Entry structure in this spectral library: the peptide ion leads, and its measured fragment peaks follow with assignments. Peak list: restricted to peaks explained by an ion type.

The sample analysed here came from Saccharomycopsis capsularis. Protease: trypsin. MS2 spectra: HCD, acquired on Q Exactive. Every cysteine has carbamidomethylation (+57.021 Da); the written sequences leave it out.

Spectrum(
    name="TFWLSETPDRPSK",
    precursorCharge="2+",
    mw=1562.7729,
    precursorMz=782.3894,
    mz=np.array([102.055, 120.080, 129.102, 130.086, 147.112, 159.091, 221.127, 249.121, 272.174, 300.169, 331.195, 435.200, 487.295, 658.324, 699.376, 800.416, 1016.496, 1129.563]),
    abundance=np.array([36, 63, 66, 75, 95, 999, 393, 162, 146, 58, 53, 240, 104, 47, 164, 131, 242, 72]),
    label=["immonium E", "immonium F", "y1-H2O+", "y1-NH3+", "y1+", "immonium W", "a2+", "b2+", "internal WL-CO", "internal WL", "y3+", "b3+", "y4+", "y11++", "y6+", "y7+", "y9+", "y10+"]
)
Match probability: 99%